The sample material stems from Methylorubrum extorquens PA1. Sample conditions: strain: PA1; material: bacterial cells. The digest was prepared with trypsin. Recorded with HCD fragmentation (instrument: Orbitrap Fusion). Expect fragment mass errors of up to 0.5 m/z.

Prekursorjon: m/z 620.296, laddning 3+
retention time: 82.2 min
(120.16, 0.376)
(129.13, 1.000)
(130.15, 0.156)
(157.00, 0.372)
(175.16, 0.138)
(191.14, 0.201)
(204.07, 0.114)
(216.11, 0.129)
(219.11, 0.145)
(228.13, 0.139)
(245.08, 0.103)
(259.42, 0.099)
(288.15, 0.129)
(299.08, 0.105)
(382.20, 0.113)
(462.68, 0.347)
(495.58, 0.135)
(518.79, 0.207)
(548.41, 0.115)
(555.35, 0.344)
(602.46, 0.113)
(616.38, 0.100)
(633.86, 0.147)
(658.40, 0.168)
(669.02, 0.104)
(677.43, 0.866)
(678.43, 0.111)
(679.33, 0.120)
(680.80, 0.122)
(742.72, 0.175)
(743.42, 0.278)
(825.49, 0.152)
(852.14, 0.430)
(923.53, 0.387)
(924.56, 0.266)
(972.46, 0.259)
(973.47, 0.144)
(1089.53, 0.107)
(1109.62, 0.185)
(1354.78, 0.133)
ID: GVAFMPFHFSGWYQGK 0.99
Monoisotopic mass: 1857.8661 Da; Explained intensity: 53%; Bond coverage: 8 of 15; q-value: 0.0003; Stretches of unproven order: G1-V2, P6-F7, S10-Q14, G15-K16
Peak identities:
(120.16, 0.376) = immonium F
(129.13, 1.000) = a2 or y1-H2O
(130.15, 0.156) = ?
(157.00, 0.372) = b2
(175.16, 0.138) = ?
(191.14, 0.201) = ?
(204.07, 0.114) = y2
(216.11, 0.129) = ?
(219.11, 0.145) = ?
(228.13, 0.139) = b3
(245.08, 0.103) = ?
(259.42, 0.099) = ?
(288.15, 0.129) = ?
(299.08, 0.105) = ?
(382.20, 0.113) = ?
(462.68, 0.347) = ?
(495.58, 0.135) = y12(3+) or y4
(518.79, 0.207) = ?
(548.41, 0.115) = ?
(555.35, 0.344) = y9(2+)
(602.46, 0.113) = ?
(616.38, 0.100) = ?
(633.86, 0.147) = ?
(658.40, 0.168) = ?
(669.02, 0.104) = ?
(677.43, 0.866) = y11(2+)
(678.43, 0.111) = ?
(679.33, 0.120) = ?
(680.80, 0.122) = ?
(742.72, 0.175) = y12(2+)
(743.42, 0.278) = ?
(825.49, 0.152) = y7
(852.14, 0.430) = y14(2+)
(923.53, 0.387) = ?
(924.56, 0.266) = ?
(972.46, 0.259) = y8
(973.47, 0.144) = y8 13C
(1089.53, 0.107) = ?
(1109.62, 0.185) = y9
(1354.78, 0.133) = ?